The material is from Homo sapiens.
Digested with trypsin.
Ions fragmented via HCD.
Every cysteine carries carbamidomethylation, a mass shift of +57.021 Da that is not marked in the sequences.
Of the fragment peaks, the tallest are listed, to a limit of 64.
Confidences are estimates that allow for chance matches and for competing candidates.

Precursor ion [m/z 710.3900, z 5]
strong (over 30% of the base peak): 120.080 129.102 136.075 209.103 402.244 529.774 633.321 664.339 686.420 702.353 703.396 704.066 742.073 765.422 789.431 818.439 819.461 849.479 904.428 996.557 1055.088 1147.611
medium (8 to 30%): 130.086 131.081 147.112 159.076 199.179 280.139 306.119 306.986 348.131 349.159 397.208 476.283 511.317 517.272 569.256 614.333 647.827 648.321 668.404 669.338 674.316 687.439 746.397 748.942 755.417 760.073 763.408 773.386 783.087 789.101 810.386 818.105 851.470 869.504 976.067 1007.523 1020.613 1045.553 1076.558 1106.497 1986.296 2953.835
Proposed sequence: KFSLPLYFVSAADGTNVVKLFNDAIRLAVSYK with an M+1 precursor
How sure: low, 60%
Lower-ranked matches: KFSLPLYFVSAADGTN(+0.98)VVKLFNDAIRLAVSYK [very low, 25%]
The 1 Da shift has two readings: isotope or deamidation.
Neutral mass: 3546.914 Da (M+1 peak)
Ions assigned for the leading candidate:
- imm F, 120.080
- y1-H2O, 129.102
- y1-NH3, 130.086
- imm Y, 136.075
- y1, 147.112
- y3, 397.208
- b4, 476.283
- b6-H2O, 668.404
- b6, 686.420
- y19+++, 703.396
- y13++, 755.417
- y21+++, 765.422
- y22+++, 789.101
- y22+++ M+1, 789.431
- y23+++, 818.105
- y23+++ M+1, 818.439
- y14++, 819.461
- b7, 849.479
- b8, 996.557
- y9, 1020.613
- y21++, 1147.611